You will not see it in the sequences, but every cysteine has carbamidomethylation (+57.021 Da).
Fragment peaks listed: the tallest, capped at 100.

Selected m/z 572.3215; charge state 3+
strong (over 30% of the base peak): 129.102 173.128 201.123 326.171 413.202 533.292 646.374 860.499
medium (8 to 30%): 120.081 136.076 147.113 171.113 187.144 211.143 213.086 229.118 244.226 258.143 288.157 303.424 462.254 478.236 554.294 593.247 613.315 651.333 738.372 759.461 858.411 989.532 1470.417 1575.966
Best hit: TVSPLDIETIIASVEK
Posterior probability: 99%
Formula: C76H131N17O27; Calculated mass: 1713.9400 Da; Backbone bonds with an ion: 10 of 15; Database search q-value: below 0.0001; From protein: Pyruvate dehydrogenase (E1 subunit beta) (BATR1942_05065, A0ABN3ZBK5); Location: 238-253; Precursor neutral mass: 1713.943 Da
What each peak is:
173.128: a2
646.374: y6
533.292: y5
129.102: y1-H2O
201.123: b2
413.202: internal SPLD
326.171: internal PLD
860.499: y8
462.254: y4
759.461: y7
989.532: y9
229.118: internal LD
147.113: y1
613.315: b6
288.157: b3
211.143: internal PL
258.143: y2-H2O

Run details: The sample comes from Bacillus atrophaeus ATCC 9372. Recorded for this sample: strain: ATCC 9372; material: spores; extract: SDS-PAGE single band, trypsin digest. Digested with trypsin. Acquisition was done on Q Exactive HF.